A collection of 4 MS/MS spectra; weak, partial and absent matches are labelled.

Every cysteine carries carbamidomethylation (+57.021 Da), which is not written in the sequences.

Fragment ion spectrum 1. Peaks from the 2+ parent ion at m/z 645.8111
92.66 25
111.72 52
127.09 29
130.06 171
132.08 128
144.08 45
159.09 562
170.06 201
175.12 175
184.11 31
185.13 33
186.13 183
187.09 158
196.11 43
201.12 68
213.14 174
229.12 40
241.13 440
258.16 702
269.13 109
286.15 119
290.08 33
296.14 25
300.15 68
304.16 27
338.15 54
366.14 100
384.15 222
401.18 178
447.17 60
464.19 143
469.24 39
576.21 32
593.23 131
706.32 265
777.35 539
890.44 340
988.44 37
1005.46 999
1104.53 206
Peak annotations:
y1 +R	175.12
y2 +E	304.16
y3 +C	464.19
y4 +E	593.23
y5 +L	706.32
y6 +A	777.35
y7 +I	890.44
y8 +D	1005.46
y9 +V	1104.53
b2 +WV	286.15
b3 +D	401.18
y3-NH3	447.17
y4-NH3	576.21
y8-NH3	988.44
a2	258.16
internal IA	185.13
internal DI-CO	201.12
internal DI	229.12
internal EC	290.08
internal DIA	300.15
W immonium	159.09
Peptide call: WVDIALECER
ID confidence: 0.99
Mass error: +0.2 ppm
Bond coverage: 9 of 9

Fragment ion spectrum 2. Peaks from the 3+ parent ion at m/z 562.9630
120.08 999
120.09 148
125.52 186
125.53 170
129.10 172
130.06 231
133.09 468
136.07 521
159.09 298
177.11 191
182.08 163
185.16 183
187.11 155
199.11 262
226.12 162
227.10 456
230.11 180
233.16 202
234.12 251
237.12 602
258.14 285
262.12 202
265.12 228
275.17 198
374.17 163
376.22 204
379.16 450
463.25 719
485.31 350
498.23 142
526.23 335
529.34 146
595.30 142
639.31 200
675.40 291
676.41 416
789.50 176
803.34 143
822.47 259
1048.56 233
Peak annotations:
y2 +QK	275.17
y3 +T	376.22
y4 +S	463.25
y6 +LV	675.40
y7 +F	822.47
y9 +PE	1048.56
b2 +TY	265.12
b3 +N	379.16
b4 +F	526.23
b5 +L	639.31
y1-H2O	129.10
y2-NH3	258.14
a2	237.12
a4	498.23
internal VS	187.11
internal PE-CO	199.11
internal PE	227.10
internal TQ	230.11
internal NF-CO	234.12
internal NF	262.12
internal PEF	374.17
F immonium	120.08
Y immonium	136.07
Peptide call: TYNFLPEFLVSTQK
ID confidence: 0.99
Mass error: +0.4 ppm
Bond coverage: 9 of 13
Protein match: Leukocyte elastase inhibitor (SERPINB1, P30740)

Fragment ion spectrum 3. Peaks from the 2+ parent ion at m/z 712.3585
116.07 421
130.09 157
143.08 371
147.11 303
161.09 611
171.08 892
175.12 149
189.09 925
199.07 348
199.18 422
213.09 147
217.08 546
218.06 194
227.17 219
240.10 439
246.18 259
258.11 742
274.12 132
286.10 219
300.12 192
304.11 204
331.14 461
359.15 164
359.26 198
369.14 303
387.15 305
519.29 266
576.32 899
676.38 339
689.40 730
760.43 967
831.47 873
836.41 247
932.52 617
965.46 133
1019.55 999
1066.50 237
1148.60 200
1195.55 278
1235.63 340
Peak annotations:
y1 +K	147.11
y2 +V	246.18
y3 +L	359.26
y4 +C	519.29
y5 +G	576.32
y6 +L	689.40
y7 +A	760.43
y8 +A	831.47
y9 +T	932.52
y10 +S	1019.55
y11 +E	1148.60
y12 +S	1235.63
b2 +ST	189.09
y1-NH3	130.09
b2-H2O	171.08
b3-H2O	258.11
b4-H2O	387.15
a2	161.09
internal AA	143.08
internal SE-H2O	199.07
internal SE	217.08
internal GC	218.06
internal CL	274.12
internal SES-H2O	286.10
internal SES	304.11
internal LGC	331.14
Peptide call: STSESTAALGCLVK
ID confidence: 0.99
Mass error: +0.0 ppm
Bond coverage: 12 of 13

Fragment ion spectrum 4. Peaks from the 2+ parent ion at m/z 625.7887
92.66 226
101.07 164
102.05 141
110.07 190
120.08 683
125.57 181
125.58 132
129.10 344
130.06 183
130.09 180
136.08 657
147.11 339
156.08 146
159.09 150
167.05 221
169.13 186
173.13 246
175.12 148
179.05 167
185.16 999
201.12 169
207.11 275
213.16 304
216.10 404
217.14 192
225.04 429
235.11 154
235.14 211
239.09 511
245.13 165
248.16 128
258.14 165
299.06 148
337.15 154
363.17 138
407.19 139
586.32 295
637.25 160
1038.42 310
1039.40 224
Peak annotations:
y1 +K	147.11
y3 +ME	407.19
y5 +DD	637.25
y1-H2O	129.10
y1-NH3	130.09
y2-H2O	258.14
E immonium	102.05
W immonium	159.09
Peptide call: GLVTGWDDMEK
ID confidence: 0.60

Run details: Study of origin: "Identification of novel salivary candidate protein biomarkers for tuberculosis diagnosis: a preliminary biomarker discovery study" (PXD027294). organism=Homo sapiens. Saliva from people presenting with symptoms suggestive of tuberculosis was profiled by label-free shotgun proteomics to find candidate diagnostic protein biomarkers. Eleven confirmed TB cases were age-matched with eleven patients with other respiratory diseases, and pooled TB and non-TB samples were also run. Digestion of the proteins employed trypsin. Mass spectrometer: Q Exactive. Fragmentation method: HCD.